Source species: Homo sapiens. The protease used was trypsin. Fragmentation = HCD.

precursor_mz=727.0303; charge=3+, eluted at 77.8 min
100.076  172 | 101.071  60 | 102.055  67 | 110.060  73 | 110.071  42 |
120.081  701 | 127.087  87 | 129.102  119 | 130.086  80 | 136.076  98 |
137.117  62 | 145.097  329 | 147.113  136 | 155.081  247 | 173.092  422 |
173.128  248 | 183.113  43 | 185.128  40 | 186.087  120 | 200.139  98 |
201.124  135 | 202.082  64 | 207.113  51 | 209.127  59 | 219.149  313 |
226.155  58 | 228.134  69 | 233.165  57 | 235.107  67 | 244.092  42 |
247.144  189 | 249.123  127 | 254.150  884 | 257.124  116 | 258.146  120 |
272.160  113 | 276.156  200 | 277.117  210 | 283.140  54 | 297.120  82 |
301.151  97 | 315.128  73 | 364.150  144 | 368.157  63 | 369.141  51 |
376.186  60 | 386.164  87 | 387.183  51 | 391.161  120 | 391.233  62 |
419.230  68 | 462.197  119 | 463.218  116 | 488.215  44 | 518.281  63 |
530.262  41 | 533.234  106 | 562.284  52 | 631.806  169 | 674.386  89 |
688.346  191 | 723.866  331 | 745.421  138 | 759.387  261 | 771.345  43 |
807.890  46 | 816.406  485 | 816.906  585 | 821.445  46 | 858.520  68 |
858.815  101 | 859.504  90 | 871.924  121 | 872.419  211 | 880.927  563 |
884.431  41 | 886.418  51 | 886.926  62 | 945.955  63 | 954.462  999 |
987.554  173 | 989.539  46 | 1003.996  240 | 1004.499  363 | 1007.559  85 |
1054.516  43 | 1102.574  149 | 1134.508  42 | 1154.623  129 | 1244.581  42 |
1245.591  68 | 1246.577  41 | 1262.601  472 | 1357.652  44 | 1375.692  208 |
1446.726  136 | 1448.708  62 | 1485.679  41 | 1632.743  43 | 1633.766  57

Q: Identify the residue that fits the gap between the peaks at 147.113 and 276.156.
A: Observed difference: 129.043. Matching residue: glutamate (E). Residue mass: 129.043.

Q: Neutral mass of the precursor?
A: M = (m/z − 1.00728) × 3 = 2178.069 Da.

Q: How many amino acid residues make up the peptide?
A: It has 19 residues.

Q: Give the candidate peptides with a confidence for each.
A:
- ATVFENAAIC[Carbamidomethyl]DEIARLEEK - 99%

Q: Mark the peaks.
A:
102.055,E immonium
120.081,F immonium
129.102,y(1)-H2O
130.086,y(1)-NH3
145.097,a(2)
147.113,y(1)
155.081,b(2)-H2O
173.092,b(2)
173.128,internal TV-CO
183.113,internal TV-H2O
185.128,internal AI
186.087,internal NA
201.124,internal TV
219.149,internal VF-CO
244.092,internal EN
247.144,internal VF
249.123,internal FE-CO
254.150,b(3)-H2O
257.124,internal NAA
258.146,y(2)-H2O
272.160,b(3)
276.156,y(2)
277.117,internal FE
297.120,internal ENA-H2O
315.128,internal ENA
376.186,internal VFE
386.164,internal ENAA
387.183,y(3)-H2O
391.161,internal FEN
391.233,a(4)
419.230,b(4)
462.197,internal FENA
518.281,y(4)
530.262,b(5)-H2O
631.806,y(10)++
674.386,y(5)
688.346,y(11)++
723.866,y(12)++
745.421,y(6)
759.387,y(13)++
807.890,y(14)-NH3++
816.406,y(14)++
816.906,y(14)++ iso1
871.924,y(15)-H2O++
872.419,y(15)-NH3++
880.927,y(15)++
945.955,y(16)-NH3++
954.462,y(16)++
987.554,y(8)
1003.996,y(17)++
1004.499,y(17)++ iso1
1054.516,y(18)++
1102.574,y(9)
1244.581,y(10)-H2O
1245.591,y(10)-NH3
1262.601,y(10)
1375.692,y(11)
1446.726,y(12)

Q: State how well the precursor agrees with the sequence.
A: The calculated value is m/z 727.0282, and the resulting error is +2.9 ppm.

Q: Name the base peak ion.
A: m/z 954.462 is y(16)++: the last 16 residues (FENAAICDEIARLEEK), charge 2+.

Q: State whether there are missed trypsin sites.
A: The peptide has 1, after R15.

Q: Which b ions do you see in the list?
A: b2, b3 and b4.